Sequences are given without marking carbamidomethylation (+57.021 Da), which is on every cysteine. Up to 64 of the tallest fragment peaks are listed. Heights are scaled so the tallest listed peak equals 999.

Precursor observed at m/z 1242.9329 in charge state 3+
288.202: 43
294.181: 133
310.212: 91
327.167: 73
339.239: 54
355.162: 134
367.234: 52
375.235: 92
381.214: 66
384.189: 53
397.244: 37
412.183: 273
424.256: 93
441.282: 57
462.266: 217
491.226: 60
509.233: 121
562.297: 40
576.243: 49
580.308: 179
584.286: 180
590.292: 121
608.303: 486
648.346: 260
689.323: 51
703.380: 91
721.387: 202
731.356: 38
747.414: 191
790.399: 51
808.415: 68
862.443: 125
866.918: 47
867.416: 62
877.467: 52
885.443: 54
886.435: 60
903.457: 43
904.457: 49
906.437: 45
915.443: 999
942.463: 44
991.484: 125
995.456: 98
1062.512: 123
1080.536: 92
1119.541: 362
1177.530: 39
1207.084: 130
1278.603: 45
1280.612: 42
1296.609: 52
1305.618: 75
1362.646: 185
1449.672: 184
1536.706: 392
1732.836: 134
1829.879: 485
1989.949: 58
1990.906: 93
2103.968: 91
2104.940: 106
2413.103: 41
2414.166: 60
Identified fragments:
ion	m/z
y2+	288.202
y3+	375.235
y4+	462.266
y5+	648.346
y6+	747.414
y7+	862.443
y8+	991.484
y9+	1062.512
y10+	1119.541
y11+	1305.618
y12+	1362.646
y13+	1449.672
y14+	1536.706
y16+	1732.836
y16++	866.918
y17+	1829.879
y17++	915.443
y18++	995.456
y19+	2103.968
y22++	1207.084
y23++	1280.612
b4+	355.162
b5+	412.183
b6+	509.233
b7+	608.303
b8+	721.387
b9+	808.415
b12+	1080.536
y17-H2O++	906.437
b6-H2O+	491.226
b7-H2O+	590.292
b8-H2O+	703.380
b14-H2O+	1296.609
a4+	327.167
a5+	384.189
a7+	580.308
internal PPV	294.181
internal PVL	310.212
internal LGPV	367.234
internal PPVS	381.214
internal PVLS	397.244
internal PVIN	424.256
internal PVINC	584.286
y16++ 13C	867.416
Peptide: SN[Ammonia-loss]GLGPVLSGNTSFPVINCPPVSSGWGAEDVWSSLR
Probability correct: 70%
Not ruled out: something else 30%
Precursor neutral mass: 3725.777 Da

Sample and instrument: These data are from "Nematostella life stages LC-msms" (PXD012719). The material is from Nematostella vectensis. The proteins were cleaved with trypsin. Instrument: Q Exactive; fragmentation: HCD.